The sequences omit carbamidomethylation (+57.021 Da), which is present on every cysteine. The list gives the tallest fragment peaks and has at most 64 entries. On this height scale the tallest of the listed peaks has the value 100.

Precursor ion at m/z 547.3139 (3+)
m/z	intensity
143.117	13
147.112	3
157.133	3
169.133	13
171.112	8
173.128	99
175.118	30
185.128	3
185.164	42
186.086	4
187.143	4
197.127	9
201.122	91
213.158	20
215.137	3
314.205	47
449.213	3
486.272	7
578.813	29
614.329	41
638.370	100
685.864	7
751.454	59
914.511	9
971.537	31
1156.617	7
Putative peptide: SILVAGGAGYIGAHVVR
Confidence: almost certain
Mods: none | Error: -0.4 ppm | Backbone bonds with an ion: 9 of 16 | Order not fixed by the main ion series: S1-I2, G6-A8, G12-V16
Fragment assignments:
y6	638.370
a2	173.128
b2	201.122
y7	751.454
b3	314.205
LV-CO internal	185.164
y13++	614.329
y9	971.537
y1	175.118
y12++	578.813
LV internal	213.158
VA-CO internal	143.117
y8	914.511
VA internal	171.112
y9++	486.272
y12	1156.617
AGG internal	186.086

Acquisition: The sample: organism: Homo sapiens; material: dental calculus (ancient). The protease here was trypsin. The instrument in this experiment was Q Exactive HF.